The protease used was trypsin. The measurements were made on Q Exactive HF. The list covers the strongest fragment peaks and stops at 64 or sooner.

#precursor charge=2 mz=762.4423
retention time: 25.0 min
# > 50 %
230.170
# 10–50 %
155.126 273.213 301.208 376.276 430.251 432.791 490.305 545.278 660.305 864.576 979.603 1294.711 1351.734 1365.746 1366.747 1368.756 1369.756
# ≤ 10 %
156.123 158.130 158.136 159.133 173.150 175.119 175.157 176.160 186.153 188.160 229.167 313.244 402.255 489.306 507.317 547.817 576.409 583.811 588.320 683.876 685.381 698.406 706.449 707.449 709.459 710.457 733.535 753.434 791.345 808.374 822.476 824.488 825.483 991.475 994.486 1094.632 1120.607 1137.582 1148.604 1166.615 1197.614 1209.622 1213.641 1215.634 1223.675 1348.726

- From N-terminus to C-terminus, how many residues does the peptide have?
  The peptide has 7 residues.

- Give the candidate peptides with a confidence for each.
  (tmt)-AEDDMK(tmt)K(tmt) 0.99

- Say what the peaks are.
  cleaved tag = 230.170; b4+ = 660.305; b3+ = 545.278; y3+ = 864.576; y1+ = 376.276; y4+ = 979.603; b1+ = 301.208; a1+ = 273.213; b2+ = 430.251; y4++ = 490.305; y2+ = 733.535; b6+ = 1148.604; a2+ = 402.255; b5+ = 791.345; y5+ = 1094.632; y6+ = 1223.675; parent-H2O++ = 753.434; a6+ = 1120.607; y5++ = 547.817

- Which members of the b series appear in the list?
  b1, b2, b3, b4, b5 and b6.

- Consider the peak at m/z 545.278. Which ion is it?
  m/z 545.278 represents b3+, namely the first 3 residues (AED), charge 1+.